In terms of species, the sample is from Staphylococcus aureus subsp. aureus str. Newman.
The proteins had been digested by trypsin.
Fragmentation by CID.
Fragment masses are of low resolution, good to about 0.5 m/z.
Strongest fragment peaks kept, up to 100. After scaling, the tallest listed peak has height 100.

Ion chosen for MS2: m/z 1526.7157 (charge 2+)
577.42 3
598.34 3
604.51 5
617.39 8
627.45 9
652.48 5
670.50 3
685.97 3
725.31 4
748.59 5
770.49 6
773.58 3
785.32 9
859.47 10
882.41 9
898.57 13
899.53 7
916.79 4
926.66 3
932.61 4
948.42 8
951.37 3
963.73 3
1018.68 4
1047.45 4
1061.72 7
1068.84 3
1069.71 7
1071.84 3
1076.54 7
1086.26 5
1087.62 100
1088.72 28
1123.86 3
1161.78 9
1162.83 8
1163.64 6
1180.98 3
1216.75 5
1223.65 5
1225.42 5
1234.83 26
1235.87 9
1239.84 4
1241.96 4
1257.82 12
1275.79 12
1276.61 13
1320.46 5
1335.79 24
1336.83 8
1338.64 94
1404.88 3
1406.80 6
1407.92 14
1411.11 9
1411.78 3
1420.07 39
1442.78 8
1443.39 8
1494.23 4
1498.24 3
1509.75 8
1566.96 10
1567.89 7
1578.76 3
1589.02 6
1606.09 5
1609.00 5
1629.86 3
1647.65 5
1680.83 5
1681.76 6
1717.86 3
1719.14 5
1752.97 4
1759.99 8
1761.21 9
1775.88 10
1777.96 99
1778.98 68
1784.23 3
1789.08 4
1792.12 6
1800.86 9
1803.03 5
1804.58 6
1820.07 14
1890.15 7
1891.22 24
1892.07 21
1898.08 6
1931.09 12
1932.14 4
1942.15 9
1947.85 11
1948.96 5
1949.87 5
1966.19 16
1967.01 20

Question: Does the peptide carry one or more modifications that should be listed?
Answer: Yes. Modification list: carbamidomethylation on C14 and a heavy SILAC label on K26.

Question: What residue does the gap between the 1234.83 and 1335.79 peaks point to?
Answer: That is a gap of 100.96, so it matches threonine (T) (residue mass 101.05).

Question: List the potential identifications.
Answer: TLYPEVSEQDLPNC[+57.0215]ATFPNQMIEYGK[+8.0142], 0.99

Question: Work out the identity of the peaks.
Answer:
1087.62 y9
1777.96 y15
1778.98 y15 13C
1420.07 y24++
1088.72 y9 13C
1234.83 y10
1335.79 y11
1891.22 y16
1892.07 y16 13C
1967.01 b17 13C
1966.19 b17
1275.79 b11
1257.82 b11-H2O
1566.96 y13
859.47 y7-NH3
1235.87 y10 13C
1800.86 b16-H2O
1759.99 y15-H2O
1336.83 y11 13C
617.39 y5
1567.89 y13 13C
1069.71 y9-H2O
1406.80 y12
1681.76 y14 13C
1225.42 y21++
604.51 b5
748.59 y6
1680.83 y14
1629.86 b14-NH3
1717.86 b15